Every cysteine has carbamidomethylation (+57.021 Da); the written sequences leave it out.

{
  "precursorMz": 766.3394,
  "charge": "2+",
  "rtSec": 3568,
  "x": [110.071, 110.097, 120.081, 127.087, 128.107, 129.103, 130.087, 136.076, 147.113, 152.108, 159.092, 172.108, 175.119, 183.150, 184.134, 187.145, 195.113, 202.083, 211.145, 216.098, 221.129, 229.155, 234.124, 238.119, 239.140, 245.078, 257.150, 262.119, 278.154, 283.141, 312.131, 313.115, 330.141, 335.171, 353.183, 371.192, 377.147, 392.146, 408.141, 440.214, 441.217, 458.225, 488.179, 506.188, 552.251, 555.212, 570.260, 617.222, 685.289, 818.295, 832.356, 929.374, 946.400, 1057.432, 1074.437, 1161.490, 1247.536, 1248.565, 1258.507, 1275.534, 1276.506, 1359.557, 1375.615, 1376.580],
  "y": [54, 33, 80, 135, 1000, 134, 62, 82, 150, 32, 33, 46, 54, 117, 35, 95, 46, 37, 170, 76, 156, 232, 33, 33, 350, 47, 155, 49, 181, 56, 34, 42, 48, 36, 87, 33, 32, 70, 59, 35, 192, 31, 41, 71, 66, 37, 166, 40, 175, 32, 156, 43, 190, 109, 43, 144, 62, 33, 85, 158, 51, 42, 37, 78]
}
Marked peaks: 120.081 -> F immonium | 128.107 -> a1 | 129.103 -> y1-H2O | 130.087 -> y1-NH3 | 136.076 -> Y immonium | 147.113 -> y1 | 202.083 -> int NS | 216.098 -> int TN | 229.155 -> a2 | 234.124 -> int NF-CO | 239.140 -> b2-H2O | 245.078 -> int DE | 257.150 -> b2 | 262.119 -> int NF | 278.154 -> y2 | 312.131 -> int NSQ-H2O | 330.141 -> int NSQ | 353.183 -> b3-H2O | 371.192 -> b3 | 377.147 -> int NFD | 392.146 -> int FDE | 408.141 -> int DEY | 440.214 -> b4-H2O | 441.217 -> y3 | 458.225 -> b4 | 506.188 -> int NFDE | 552.251 -> y4-H2O | 555.212 -> int FDEY | 570.260 -> y4 | 685.289 -> y5 | 832.356 -> y6 | 929.374 -> y7-NH3 | 946.400 -> y7 | 1057.432 -> y8-NH3 | 1161.490 -> y9 | 1258.507 -> y10-NH3 | 1275.534 -> y10 | 1359.557 -> y11-NH3 | 1376.580 -> y11
Top candidate: [+42.0106]-LTNSQNFDEYMK
Confidence: 99%
Formula: C66H98N16O24S
Calculated monoisotopic mass: 1530.6661 Da
Precursor error: -1.2 ppm
Explained intensity: 76%
Bond coverage: 11 of 11
Protein: Fatty acid-binding protein, brain (FABP7, O15540)
Protein positions: 11-22
Species: Homo sapiens
Order not fixed by the main ion series: none

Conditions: In terms of species, the sample is from Homo sapiens. Conditions of this sample: clinical group: histologically normal; time: adult; material: retina; extract: SDS-PAGE gel protein fractionation; method: gel fractionation, LTQ Orbitrap Elite; fraction: 22. Digestion of the proteins employed trypsin. Note that fragmentation was by HCD.